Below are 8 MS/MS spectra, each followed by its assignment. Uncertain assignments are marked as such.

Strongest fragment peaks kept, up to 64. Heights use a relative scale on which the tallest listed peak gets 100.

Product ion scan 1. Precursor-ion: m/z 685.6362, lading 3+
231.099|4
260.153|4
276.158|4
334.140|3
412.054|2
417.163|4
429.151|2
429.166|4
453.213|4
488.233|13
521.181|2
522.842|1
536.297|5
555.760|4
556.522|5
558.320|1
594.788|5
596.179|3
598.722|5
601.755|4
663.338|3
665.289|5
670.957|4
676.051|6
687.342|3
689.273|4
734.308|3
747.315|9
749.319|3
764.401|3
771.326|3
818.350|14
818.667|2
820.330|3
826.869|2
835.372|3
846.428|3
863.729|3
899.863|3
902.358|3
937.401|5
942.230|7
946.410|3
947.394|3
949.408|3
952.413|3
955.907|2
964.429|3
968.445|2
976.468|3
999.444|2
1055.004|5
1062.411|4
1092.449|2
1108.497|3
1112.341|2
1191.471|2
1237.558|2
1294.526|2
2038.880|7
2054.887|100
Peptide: RMQN(deam)DTAEN(deam)ETTEKEEK
Match confidence: about even
Could also be: RMQ(deam)NDTAEN(deam)ETTEKEEK [less likely]
Positional isomers that this scan does not fully resolve.
Observed mass: 2053.887 Da
Peak assignments for the leading candidate: 2054.887 (prec) | 818.350 (b7) | 488.233 (y8-H2O++) | 747.315 (b6) | 260.153 (a2) | 1062.411 (b9) | 276.158 (y2) | 1108.497 (y9) | 976.468 (y8-NH3) | 820.330 (y14++) | 947.394 (b8) | 846.428 (y7-H2O) | 1237.558 (y10) | 1191.471 (b10)

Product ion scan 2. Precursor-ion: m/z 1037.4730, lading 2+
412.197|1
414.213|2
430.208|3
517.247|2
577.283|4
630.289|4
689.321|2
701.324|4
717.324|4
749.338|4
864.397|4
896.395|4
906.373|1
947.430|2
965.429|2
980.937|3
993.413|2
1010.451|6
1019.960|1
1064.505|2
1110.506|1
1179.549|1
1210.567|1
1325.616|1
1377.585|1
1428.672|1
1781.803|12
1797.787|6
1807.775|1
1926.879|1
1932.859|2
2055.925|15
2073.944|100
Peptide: LYH(ox)SEAFTVNFGDTEEAK
Match confidence: more likely than not
Observed mass: 2072.931 Da
Peak assignments: 2073.944 (prec) | 1010.451 (y9) | 1797.787 (y16) | 717.324 (b6) | 749.338 (y7) | 577.283 (y5) | 864.397 (b7) | 896.395 (y8) | 430.208 (b3) | 980.937 (y17++) | 1064.505 (b9) | 947.430 (b8-H2O) | 993.413 (y9-NH3) | 517.247 (b4) | 965.429 (b8) | 412.197 (b3-H2O) | 1325.616 (b11) | 1428.672 (y13) | 1210.567 (y11)

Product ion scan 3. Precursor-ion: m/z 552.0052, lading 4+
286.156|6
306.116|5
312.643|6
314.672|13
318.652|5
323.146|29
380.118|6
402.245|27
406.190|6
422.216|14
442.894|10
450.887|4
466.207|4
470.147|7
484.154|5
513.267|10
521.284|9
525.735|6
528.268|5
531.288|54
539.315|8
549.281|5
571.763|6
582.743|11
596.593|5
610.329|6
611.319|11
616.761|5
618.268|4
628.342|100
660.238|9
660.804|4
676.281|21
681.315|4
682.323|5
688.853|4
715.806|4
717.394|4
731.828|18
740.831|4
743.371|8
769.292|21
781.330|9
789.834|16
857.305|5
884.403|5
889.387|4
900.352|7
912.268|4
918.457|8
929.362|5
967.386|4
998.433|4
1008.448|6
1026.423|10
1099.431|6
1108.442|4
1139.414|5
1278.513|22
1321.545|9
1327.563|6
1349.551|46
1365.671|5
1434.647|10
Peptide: NHAVVC(cam)QGC(cam)HN(deam)AIDPEVQR
Match confidence: more likely than not
Could also be: NHAVVC(cam)Q(deam)GC(cam)HNAIDPEVQR [less likely]
Positional isomers that this scan does not fully resolve.
Observed mass: 2203.992 Da
Peak assignments for the leading candidate: 628.342 (y5) | 531.288 (y4) | 1349.551 (b12) | 323.146 (b3) | 402.245 (y3) | 1278.513 (b11) | 731.828 (b13++) | 422.216 (b4) | 314.672 (y5++) | 611.319 (y5-NH3) | 1026.423 (b9) | 521.284 (b5) | 743.371 (y6) | 470.147 (internal GC(cam)HN(deam)) | 286.156 (y2-NH3) | 610.329 (y5-H2O) | 306.116 (b3-NH3) | 681.315 (b6) | 998.433 (a9) | 466.207 (y12+++)

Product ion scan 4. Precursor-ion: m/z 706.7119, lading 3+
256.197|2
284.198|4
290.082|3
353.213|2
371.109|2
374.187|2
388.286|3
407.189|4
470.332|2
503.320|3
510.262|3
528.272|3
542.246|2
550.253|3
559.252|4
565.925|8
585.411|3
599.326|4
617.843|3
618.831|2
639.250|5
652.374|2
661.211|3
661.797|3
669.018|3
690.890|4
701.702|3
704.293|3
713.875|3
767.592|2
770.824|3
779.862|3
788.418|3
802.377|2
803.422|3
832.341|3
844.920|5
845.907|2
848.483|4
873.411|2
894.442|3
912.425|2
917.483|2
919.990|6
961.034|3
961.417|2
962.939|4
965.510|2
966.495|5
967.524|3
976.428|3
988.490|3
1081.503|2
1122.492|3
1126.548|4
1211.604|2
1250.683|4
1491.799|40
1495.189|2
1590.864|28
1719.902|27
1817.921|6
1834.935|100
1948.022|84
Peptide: GLIDEVNQDFTNRIN(deam)KLK
Match confidence: more likely than not
Observed mass: 2117.114 Da
Peak assignments: 1834.935 (y15) | 1948.022 (y16) | 1491.799 (y12) | 1590.864 (y13) | 1719.902 (y14) | 1817.921 (y15-NH3) | 284.198 (b3) | 528.272 (b5) | 503.320 (y4) | 510.262 (b5-H2O) | 965.510 (y16-H2O++)

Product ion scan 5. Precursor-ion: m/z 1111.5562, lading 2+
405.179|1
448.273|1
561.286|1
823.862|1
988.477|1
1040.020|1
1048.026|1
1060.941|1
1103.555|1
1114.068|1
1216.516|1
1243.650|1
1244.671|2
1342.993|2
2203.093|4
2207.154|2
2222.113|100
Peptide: LVSNHSLHETSSVFVDSLTK and a sodium ion in place of a proton (+21.982 Da), position not fixed by the fragments
Match confidence: about even
Observed mass: 2221.098 Da
Peak assignments: 2222.113 (prec) | 448.273 (y4)

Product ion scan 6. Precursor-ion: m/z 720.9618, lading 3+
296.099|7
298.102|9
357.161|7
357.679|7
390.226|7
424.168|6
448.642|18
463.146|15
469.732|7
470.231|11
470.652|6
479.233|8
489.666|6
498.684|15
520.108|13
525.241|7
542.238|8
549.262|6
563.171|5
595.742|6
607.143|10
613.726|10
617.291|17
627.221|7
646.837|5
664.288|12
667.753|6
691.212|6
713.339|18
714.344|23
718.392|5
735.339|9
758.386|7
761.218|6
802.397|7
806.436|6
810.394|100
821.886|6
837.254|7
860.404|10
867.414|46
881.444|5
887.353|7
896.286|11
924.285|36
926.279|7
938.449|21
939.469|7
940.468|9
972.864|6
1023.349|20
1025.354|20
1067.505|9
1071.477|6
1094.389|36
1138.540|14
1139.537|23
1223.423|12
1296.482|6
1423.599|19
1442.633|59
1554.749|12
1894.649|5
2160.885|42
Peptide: C(cam)HC(cys)SPGYVAEAGPPHC(cam)TAK
Match confidence: highly likely
Mass error: -0.4 ppm
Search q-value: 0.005
Observed mass: 2159.864 Da
Residues the ladder does not order: C1-H2, P5-G6, P14-H15, C16-K19
Peak assignments: 810.394 (y7) | 867.414 (y8) | 2160.885 (prec) | 924.285 (b7) | 1094.389 (b9) | 938.449 (y9) | 1023.349 (b8) | 713.339 (y6) | 617.291 (internal PGYVAE) | 1138.540 (y11) | 520.108 (b3) | 664.288 (internal PPHC(cam)TA) | 1223.423 (b10) | 1554.749 (y15) | 896.286 (a7) | 607.143 (b4) | 1067.505 (y10) | 298.102 (b2) | 479.233 (y4) | 469.732 (y9++) | 525.241 (y10-H2O++) | 761.218 (b6)

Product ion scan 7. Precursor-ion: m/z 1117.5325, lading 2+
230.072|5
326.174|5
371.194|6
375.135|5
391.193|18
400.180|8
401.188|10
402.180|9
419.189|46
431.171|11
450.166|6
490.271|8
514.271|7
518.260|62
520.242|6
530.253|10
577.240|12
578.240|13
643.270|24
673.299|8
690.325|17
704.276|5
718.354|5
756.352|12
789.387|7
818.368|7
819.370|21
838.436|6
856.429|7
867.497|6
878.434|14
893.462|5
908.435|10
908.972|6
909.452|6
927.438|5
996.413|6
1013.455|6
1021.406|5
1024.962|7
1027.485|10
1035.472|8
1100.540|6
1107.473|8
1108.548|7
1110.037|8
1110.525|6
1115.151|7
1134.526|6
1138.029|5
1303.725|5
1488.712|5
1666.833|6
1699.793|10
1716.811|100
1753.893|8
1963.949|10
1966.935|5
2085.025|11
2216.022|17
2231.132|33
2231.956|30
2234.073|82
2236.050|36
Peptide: GDVFVPM(ox)ESRPDVVLQGNQM
Match confidence: about even
Could also be: GDVFVP(ox)MESRPDVVLQGNQM [less likely]; GDVFVPMESRP(ox)DVVLQGNQM [less likely]
Positional isomers that this scan does not fully resolve.
Observed mass: 2233.050 Da
Peak assignments for the leading candidate: 1716.811 (y15) | 518.260 (b5) | 419.189 (b4) | 690.325 (y6) | 577.240 (y5) | 431.171 (y4-H2O) | 2085.025 (b19) | 908.435 (y16++) | 1699.793 (y15-NH3) | 401.188 (b4-H2O) | 673.299 (y6-NH3) | 789.387 (y7) | 1108.548 (prec-H2O++) | 1100.540 (y10) | 1134.526 (b10) | 893.462 (b16++) | 375.135 (y3-NH3)

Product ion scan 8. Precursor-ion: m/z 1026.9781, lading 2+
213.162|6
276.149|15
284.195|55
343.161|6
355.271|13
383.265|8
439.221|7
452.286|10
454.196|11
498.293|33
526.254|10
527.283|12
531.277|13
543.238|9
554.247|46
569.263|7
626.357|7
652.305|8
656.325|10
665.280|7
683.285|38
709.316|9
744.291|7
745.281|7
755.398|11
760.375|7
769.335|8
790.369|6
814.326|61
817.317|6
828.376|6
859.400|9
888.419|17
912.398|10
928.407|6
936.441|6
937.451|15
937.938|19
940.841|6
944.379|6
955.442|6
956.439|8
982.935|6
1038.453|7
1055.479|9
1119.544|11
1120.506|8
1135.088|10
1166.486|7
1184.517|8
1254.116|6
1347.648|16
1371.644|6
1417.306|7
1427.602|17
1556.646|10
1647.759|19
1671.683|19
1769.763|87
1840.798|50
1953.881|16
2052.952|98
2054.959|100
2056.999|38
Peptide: VLAVN(deam)QENEQLMEDYEK
Match confidence: highly likely
Could also be: VLAVNQ(deam)ENEQLMEDYEK [less likely]
Positional isomers that this scan does not fully resolve.
Mass error: +2.9 ppm
Observed mass: 2051.942 Da
Residues the ladder does not order: Q10-L11, Y15-K17
Peak assignments for the leading candidate: 2052.952 (prec) | 1769.763 (y14) | 814.326 (y6) | 284.195 (b3) | 1840.798 (y15) | 554.247 (y4) | 683.285 (y5) | 498.293 (b5) | 1427.602 (y11) | 1953.881 (y16) | 355.271 (a4) | 755.398 (b7) | 912.398 (y15-NH3++) | 1055.479 (y8) | 383.265 (b4) | 1184.517 (y9) | 769.335 (y12-H2O++) | 1038.453 (y8-NH3) | 439.221 (y3) | 665.280 (y5-H2O) | 626.357 (b6) | 213.162 (b2) | 343.161 (internal VN(deam)Q)

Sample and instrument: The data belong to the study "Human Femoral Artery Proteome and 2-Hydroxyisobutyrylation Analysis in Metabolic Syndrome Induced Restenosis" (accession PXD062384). Sample origin: Homo sapiens. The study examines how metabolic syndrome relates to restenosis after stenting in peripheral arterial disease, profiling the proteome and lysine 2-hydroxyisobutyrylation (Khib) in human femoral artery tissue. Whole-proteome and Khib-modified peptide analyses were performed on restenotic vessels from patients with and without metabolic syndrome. Digestion protease: trypsin. The experiment used timsTOF Pro as its mass spectrometer. Where isotope peaks gave a fragment's charge, it was converted to its singly charged m/z.